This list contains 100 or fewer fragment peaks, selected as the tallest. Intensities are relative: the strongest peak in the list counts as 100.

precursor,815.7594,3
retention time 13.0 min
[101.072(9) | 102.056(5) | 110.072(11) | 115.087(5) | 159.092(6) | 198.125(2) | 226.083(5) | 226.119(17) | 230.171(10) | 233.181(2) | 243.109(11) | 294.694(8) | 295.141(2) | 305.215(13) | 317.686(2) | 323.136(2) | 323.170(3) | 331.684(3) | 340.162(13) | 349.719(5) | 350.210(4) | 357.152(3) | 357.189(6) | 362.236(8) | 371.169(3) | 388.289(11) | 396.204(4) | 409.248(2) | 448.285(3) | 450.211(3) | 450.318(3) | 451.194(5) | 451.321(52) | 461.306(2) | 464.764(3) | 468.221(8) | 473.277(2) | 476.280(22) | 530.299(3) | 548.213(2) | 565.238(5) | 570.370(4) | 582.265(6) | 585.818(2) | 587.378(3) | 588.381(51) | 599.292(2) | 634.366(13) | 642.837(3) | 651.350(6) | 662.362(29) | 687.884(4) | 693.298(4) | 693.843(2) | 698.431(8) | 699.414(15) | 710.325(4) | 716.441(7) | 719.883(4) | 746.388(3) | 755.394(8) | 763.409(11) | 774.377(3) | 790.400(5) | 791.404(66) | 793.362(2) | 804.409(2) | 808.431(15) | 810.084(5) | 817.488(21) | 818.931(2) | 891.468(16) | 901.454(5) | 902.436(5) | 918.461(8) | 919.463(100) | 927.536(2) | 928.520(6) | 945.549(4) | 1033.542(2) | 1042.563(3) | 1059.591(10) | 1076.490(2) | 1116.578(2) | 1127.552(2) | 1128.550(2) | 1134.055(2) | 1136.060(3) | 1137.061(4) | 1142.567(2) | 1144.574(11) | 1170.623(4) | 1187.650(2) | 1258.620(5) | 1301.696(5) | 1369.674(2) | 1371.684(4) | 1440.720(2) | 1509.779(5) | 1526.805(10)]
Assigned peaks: 101.072 -> Imm-Q | 102.056 -> Imm-E | 110.072 -> Imm-H | 159.092 -> Imm-W | 198.125 -> internal-QP-CO | 226.119 -> internal-QP | 243.109 -> internal-QN | 294.694 -> y2^2+ | 305.215 -> tag ion | 340.162 -> internal-PQN | 350.210 -> y3-NH3^2+ | 357.152 -> internal-NQN | 362.236 -> b1 | 371.169 -> internal-QNQ | 409.248 -> y4^2+ | 448.285 -> a2 | 451.321 -> y1 | 464.764 -> y5-NH3^2+ | 468.221 -> internal-QPQN | 473.277 -> y5^2+ | 476.280 -> b2 | 530.299 -> y6^2+ | 570.370 -> y2-H2O | 582.265 -> internal-PQNQN | 585.818 -> y7-NH3^2+ | 588.381 -> y2 | 634.366 -> a3 | 642.837 -> y8-NH3^2+ | 651.350 -> y8^2+ | 662.362 -> b3 | 698.431 -> y3-H2O | 699.414 -> y3-NH3 | 710.325 -> internal-PQNQNQ | 716.441 -> y3 | 755.394 -> y10-NH3^2+ | 763.409 -> a4 | 774.377 -> b4-NH3 | 791.404 -> b4 | 810.084 -> precursor-NH3^3+ | 817.488 -> y4 | 818.931 -> y11-H2O^2+ | 891.468 -> a5 | 901.454 -> b5-H2O | 902.436 -> b5-NH3 | 919.463 -> b5 | 927.536 -> y5-H2O | 928.520 -> y5-NH3 | 945.549 -> y5 | 1042.563 -> y6-NH3 | 1059.591 -> y6 | 1116.578 -> a7 | 1127.552 -> b7-NH3 | 1128.550 -> b7-NH3 13C | 1144.574 -> b7 | 1170.623 -> y7-NH3 | 1187.650 -> y7 | 1258.620 -> b8 | 1301.696 -> y8 | 1509.779 -> y10-NH3 | 1526.805 -> y10
Top hit: [+304.2071]-GNWEQPQNQNQTQHK[+304.2071]
Conf.: 0.99
Mods: a TMTpro tag on the N-terminus and a TMTpro tag on K15
Chemical formula: C92[13C]14H163N29[15N]4O33
Precursor mass error: +5.0 ppm
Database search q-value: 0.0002
Observed mass: 2444.256 Da
Order not shown by the fragments: P6-Q7

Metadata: The analysed material came from Mus musculus. Sample details: material: heart tissue; fraction: 31. Protease used: trypsin. Acquisition details: instrument Q Exactive HF, fragmentation HCD.